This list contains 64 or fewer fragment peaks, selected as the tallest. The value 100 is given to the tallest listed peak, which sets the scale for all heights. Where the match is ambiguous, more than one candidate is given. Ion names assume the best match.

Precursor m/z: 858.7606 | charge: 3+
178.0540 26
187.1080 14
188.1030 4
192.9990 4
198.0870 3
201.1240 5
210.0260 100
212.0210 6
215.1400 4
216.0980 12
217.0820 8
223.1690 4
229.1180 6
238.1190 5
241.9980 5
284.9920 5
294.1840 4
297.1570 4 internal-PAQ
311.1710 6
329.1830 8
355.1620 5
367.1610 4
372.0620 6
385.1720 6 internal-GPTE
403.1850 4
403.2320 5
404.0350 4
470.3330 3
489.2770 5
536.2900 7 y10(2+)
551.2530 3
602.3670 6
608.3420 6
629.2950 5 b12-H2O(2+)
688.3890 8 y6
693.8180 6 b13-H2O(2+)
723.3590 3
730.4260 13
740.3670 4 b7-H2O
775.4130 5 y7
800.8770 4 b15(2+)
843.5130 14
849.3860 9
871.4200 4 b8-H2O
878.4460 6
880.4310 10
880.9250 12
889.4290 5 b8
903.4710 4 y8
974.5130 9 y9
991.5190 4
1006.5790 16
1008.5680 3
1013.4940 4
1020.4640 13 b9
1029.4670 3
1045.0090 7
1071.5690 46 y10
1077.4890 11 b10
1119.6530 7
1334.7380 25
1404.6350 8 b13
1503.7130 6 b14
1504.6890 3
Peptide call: FSLSHSVMMGPTEVPAQSPETTIK (0.90)
Share of listed intensity explained: 27%
Backbone bonds with an ion: 9 of 23
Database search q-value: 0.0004

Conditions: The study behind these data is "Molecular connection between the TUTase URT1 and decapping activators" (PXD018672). Taxonomy: Arabidopsis thaliana. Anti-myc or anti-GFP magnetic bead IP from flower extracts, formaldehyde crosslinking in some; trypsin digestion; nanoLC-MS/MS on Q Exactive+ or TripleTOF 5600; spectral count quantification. Proteins were subjected to digestion with trypsin.